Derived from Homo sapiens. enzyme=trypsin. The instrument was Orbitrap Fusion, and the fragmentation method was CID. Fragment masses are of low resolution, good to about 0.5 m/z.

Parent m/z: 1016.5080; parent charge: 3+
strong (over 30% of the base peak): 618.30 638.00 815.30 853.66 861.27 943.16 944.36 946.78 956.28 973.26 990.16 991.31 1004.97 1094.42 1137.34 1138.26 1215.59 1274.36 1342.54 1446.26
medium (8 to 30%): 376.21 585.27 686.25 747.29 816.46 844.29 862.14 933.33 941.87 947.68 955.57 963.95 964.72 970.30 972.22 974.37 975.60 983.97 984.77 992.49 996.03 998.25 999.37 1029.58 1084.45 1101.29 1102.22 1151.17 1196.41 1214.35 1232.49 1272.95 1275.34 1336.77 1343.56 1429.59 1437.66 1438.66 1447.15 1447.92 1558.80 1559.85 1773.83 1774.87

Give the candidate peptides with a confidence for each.
(tmt)-NLQTEQASLQSENTHFENENQK(tmt)
Confidence: 99%
Next best: nothing close

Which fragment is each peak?
376.21: y1+, 585.27: b3+, 618.30: y3+, 686.25: b4+, 747.29: y4+, 815.30: b5+, 816.46: b5+ iso1, 844.29: y5-NH3+ or y12-H2O++, 853.66: y12++, 861.27: y5+, 862.14: y5+ iso1, 943.16: b6+, 944.36: b6+ iso1, 946.78: b15-H2O++, 956.28: b15++, 972.22: y6-H2O+, 990.16: y6+, 991.31: y6+ iso1, 1029.58: b16++, 1084.45: b8-NH3+, 1094.42: b17++, 1101.29: b8+, 1137.34: y7+, 1138.26: y7+ iso1, 1151.17: b18++, 1196.41: b9-H2O+, 1214.35: b9+, 1215.59: b19++, 1232.49: y19++, 1272.95: b20++, 1274.36: y8+, 1275.34: y8+ iso1, 1336.77: b21++, 1342.54: b10+, 1343.56: b10+ iso1, 1429.59: b11+, 1558.80: b12+, 1559.85: b12+ iso1, 1773.83: b14+, 1774.87: b14+ iso1